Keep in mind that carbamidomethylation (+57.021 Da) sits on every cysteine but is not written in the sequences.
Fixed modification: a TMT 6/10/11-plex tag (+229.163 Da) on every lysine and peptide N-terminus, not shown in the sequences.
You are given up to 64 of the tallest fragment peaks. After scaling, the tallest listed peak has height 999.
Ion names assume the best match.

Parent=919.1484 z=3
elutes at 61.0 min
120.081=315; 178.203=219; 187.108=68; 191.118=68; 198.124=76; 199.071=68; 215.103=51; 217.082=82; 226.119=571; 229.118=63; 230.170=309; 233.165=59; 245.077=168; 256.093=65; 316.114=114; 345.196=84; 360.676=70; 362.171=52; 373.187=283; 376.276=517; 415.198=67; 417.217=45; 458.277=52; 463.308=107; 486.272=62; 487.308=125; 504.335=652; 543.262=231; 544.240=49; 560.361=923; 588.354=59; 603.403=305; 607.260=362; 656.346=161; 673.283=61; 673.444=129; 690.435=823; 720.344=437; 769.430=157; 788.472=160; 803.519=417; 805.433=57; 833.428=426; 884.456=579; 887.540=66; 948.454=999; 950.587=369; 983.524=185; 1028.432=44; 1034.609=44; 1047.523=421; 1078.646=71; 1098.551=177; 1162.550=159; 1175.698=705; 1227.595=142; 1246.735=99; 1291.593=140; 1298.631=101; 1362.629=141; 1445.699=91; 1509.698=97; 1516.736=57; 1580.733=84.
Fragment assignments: 376.28: y1 +K, 504.34: y2 +Q, 603.40: y3 +V, 690.44: y4 +S, 803.52: y5 +L, 950.59: y6 +F, 1078.65: y7 +Q, 1175.70: y8 +P, 588.35: y8^2, 1246.74: y9 +A, 345.20: b1 +D, 607.26: b3 +M(+15.99)D, 720.34: b4 +L, 833.43: b5 +I, 948.45: b6 +D, 1047.52: b7 +V, 1162.55: b8 +N(+0.98), 1291.59: b9 +E, 1362.63: b10 +A, 1509.70: b11 +F, 1580.73: b12 +A, 487.31: y2-17, 543.26: b3-64, 656.35: b4-64, 769.43: b5-64, 884.46: b6-64, 983.52: b7-64, 1098.55: b8-64, 1227.60: b9-64, 1298.63: b10-64, 1445.70: b11-64, 1516.74: b12-64, 805.43: a5, 187.11: int. SV, 198.12: int. PQ-28, 215.10: int. DV, 217.08: int. N(+0.98)E-28, 226.12: int. PQ, 229.12: int. DL, 245.08: int. N(+0.98)E, 316.11: int. N(+0.98)EA, 373.19: int. PQF, 486.27: int. PQFL, 120.08: imm(F), 230.17: tag ion
ID: DM(+15.99)DLIDVN(+0.98)EAFAPQFLSVQK - very strong
Monoisotopic mass: 2754.4192 Da
Matched intensity: 83%
Cleavages seen: 18 of 19
Species: Mus musculus

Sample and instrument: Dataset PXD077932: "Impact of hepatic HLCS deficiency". The specimen is from Mus musculus. Sample details: run type: fraction series; material: liver; genotype: Hlcs floxed; time: 24 h fasted; tmt mix: eGFP-injected control and iCre-injected Hlcs liver knockout; fraction: 1. The digestion used trypsin. Acquisition: HCD on Orbitrap Fusion Lumos.